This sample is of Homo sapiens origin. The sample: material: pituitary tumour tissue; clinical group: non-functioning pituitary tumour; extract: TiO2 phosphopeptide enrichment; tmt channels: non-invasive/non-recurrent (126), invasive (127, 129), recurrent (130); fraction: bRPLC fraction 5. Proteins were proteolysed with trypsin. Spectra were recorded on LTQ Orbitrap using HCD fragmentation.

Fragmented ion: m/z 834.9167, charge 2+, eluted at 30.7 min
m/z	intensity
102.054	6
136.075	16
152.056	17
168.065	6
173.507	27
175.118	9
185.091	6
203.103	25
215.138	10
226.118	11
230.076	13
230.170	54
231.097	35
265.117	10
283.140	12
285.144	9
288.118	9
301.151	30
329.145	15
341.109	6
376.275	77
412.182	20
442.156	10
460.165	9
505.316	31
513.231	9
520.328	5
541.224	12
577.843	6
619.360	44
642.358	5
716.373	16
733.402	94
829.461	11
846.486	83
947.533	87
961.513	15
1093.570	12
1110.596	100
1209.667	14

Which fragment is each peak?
[(376.275, "y_1 +K[TMT6plex]"), (505.316, "y_2 +E"), (619.360, "y_3 +N"), (733.402, "y_4 +N"), (846.486, "y_5 +L"), (947.533, "y_6 +T"), (1110.596, "y_7 +Y"), (1209.667, "y_8 +V"), (231.097, "b_2 +TE"), (288.118, "b_3 +G"), (460.165, "b_5 +DG"), (716.373, "y_4-NH3"), (829.461, "y_5-NH3"), (1093.570, "y_7-NH3"), (442.156, "b_5-H2O"), (541.224, "b_6-H2O"), (203.103, "a_2"), (215.138, "int. TL"), (230.076, "int. GDG"), (265.117, "int. YT"), (329.145, "int. GDGV"), (102.054, "E immonium"), (136.075, "Y immonium"), (230.170, "tag ion")]

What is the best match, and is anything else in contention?
TEGDGVYTLNNEK[TMT6plex]
Estimated confidence: confident, 99%

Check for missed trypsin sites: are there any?
It has none.

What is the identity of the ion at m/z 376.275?
Ion y_1 is the peak at m/z 376.275: the last residue (K), charge 1+.

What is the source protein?
Haptoglobin (HP, P00738), residues 119 to 131.

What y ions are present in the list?
y1, y2, y3, y4, y5, y6, y7 and y8.